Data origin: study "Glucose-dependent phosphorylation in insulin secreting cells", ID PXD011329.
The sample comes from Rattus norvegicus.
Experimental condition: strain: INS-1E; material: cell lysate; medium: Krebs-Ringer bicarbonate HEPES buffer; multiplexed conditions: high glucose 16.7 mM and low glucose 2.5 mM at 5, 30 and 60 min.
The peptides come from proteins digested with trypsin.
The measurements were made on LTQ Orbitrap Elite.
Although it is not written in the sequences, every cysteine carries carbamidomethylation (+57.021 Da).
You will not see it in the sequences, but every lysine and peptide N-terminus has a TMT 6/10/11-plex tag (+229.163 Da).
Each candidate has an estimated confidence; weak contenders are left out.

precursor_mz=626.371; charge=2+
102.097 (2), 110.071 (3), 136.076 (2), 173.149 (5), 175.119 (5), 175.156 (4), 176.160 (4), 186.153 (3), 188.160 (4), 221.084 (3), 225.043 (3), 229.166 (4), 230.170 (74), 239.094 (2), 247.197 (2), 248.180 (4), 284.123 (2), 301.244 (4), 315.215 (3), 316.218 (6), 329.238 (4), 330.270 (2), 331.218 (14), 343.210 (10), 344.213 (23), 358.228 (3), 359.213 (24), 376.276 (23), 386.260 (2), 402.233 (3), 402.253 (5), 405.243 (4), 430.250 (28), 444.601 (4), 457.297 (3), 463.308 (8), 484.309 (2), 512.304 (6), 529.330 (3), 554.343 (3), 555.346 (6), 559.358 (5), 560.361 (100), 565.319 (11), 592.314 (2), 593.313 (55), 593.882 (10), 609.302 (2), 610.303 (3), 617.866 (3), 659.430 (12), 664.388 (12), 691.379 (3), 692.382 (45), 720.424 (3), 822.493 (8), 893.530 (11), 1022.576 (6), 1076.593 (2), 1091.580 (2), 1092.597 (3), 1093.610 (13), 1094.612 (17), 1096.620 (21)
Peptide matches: {"EAYVPSK": "high, 99%"}
Source protein: Coronin-1B (Coro1b, O89046)
Protein positions: 394-400
Observed mass: 1250.727 Da
Order not fixed by the main ion series: none
Labelled peaks:
102.097 2 n/a
110.071 3 n/a
136.076 2 imm Y
173.149 5 n/a
175.119 5 n/a
175.156 4 n/a
176.160 4 n/a
186.153 3 n/a
188.160 4 n/a
221.084 3 n/a
225.043 3 n/a
229.166 4 n/a
230.170 74 intact tag
239.094 2 n/a
247.197 2 n/a
248.180 4 n/a
284.123 2 n/a
301.244 4 n/a
315.215 3 n/a
316.218 6 n/a
329.238 4 n/a
330.270 2 n/a
331.218 14 a1
343.210 10 n/a
344.213 23 n/a
358.228 3 n/a
359.213 24 b1
376.276 23 y1
386.260 2 n/a
402.233 3 n/a
402.253 5 a2
405.243 4 n/a
430.250 28 b2
444.601 4 n/a
457.297 3 n/a
463.308 8 y2
484.309 2 n/a
512.304 6 n/a
529.330 3 n/a
554.343 3 n/a
555.346 6 n/a
559.358 5 n/a
560.361 100 y3
565.319 11 a3
592.314 2 n/a
593.313 55 b3
593.882 10 n/a
609.302 2 n/a
610.303 3 n/a
617.866 3 n/a
659.430 12 y4
664.388 12 a4
691.379 3 n/a
692.382 45 b4
720.424 3 n/a
822.493 8 y5
893.530 11 y6
1022.576 6 n/a
1076.593 2 n/a
1091.580 2 n/a
1092.597 3 n/a
1093.610 13 n/a
1094.612 17 n/a
1096.620 21 n/a